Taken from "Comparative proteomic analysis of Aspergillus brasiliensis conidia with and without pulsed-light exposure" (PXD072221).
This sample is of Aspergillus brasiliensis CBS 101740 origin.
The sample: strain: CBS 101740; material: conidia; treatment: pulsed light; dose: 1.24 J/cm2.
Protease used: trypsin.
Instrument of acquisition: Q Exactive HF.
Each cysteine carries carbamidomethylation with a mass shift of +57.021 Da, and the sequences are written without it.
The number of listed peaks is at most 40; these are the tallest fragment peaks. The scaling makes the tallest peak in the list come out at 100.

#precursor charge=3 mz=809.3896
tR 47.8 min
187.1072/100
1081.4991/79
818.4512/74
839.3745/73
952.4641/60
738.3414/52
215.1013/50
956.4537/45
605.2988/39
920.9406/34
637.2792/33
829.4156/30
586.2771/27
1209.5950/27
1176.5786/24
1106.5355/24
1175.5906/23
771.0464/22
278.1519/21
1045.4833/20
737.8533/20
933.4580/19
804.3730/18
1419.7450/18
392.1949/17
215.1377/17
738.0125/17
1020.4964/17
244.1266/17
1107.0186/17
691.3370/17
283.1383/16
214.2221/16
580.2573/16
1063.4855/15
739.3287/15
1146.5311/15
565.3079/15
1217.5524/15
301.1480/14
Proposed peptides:
1. DVGDKAGSVTDTAKEITTGGMNMK [0.99]
Modifications: none; Theoretical neutral mass: 2425.1465 Da; Precursor error: +0.2 ppm; Bonds covered: 17 of 23; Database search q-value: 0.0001; From protein: Uncharacterized protein (ASPBRDRAFT_191808, A0A1L9UV60); Residues: 123-146; Measured neutral mass: 2425.147 Da
Fragment annotation:
187.11	a2
1081.50	y10
839.37	y8
952.46	y9
738.34	y7
215.10	b2
956.45	y19^2
605.30	y11^2
920.94	y18^2
637.28	y6
829.42	b9
586.28	b6
1209.60	y11
1106.54	y22^2
771.05	y23^3
278.15	y2
1045.48	b11
737.85	b15^2
392.19	y3
215.14	int(IT)
1020.50	y20^2
244.13	a3
691.34	y13^2
580.26	y5
1063.49	y10-H2O
1146.53	b12
1217.55	b13
301.15	int(GDK)